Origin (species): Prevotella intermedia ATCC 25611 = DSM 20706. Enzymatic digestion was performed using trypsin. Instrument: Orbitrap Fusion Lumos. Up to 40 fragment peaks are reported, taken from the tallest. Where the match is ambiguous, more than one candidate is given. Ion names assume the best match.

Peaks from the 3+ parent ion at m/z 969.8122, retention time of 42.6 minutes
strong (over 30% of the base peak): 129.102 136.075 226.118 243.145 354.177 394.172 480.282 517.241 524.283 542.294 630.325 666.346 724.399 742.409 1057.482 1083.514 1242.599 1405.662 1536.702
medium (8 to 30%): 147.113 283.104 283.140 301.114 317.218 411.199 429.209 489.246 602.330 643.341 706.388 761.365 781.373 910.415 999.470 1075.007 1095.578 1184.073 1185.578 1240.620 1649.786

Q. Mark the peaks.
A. 147.11 -> y1 +K, 317.22 -> y3 +GI, 480.28 -> y4 +Y, 666.35 -> y6 +GE, 781.37 -> y7 +D, 910.42 -> y8 +E, 1057.48 -> y9 +F, 1185.58 -> y10 +K, 1242.60 -> y11 +G, 1405.66 -> y12 +Y, 1536.70 -> y13 +M, 1649.79 -> y14 +I, 999.47 -> y17++ +GQY, 1083.51 -> y19++ +PA, 301.11 -> b3 +EGN, 429.21 -> b4 +K, 542.29 -> b5 +I, 643.34 -> b6 +T, 742.41 -> b7 +V, 1095.58 -> b11, 129.10 -> y1-H2O, 1075.01 -> y19-NH3++, 283.10 -> b3-H2O, 411.20 -> b4-H2O, 524.28 -> b5-H2O, 724.40 -> b7-H2O, 1240.62 -> b12-H2O, 226.12 -> internal-PAG, 243.15 -> internal-NK, 354.18 -> internal-PAGQ, 517.24 -> internal-PAGQY, 630.33 -> internal-PAGQYI, 136.08 -> imm Y

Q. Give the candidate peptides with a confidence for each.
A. EGNKITVPAGQYIMYGKFEDGEYGIK
Estimated probability: 99%
Other contenders: none close

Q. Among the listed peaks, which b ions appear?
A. b3, b4, b5, b6, b7 and b11.

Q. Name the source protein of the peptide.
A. Lipocalin-like domain-containing protein (CTI16_01315, A0AAJ3V987), residues 112 to 137; it is shared, with other genes numbering 8.

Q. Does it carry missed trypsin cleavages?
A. 2, located after K4 and K17.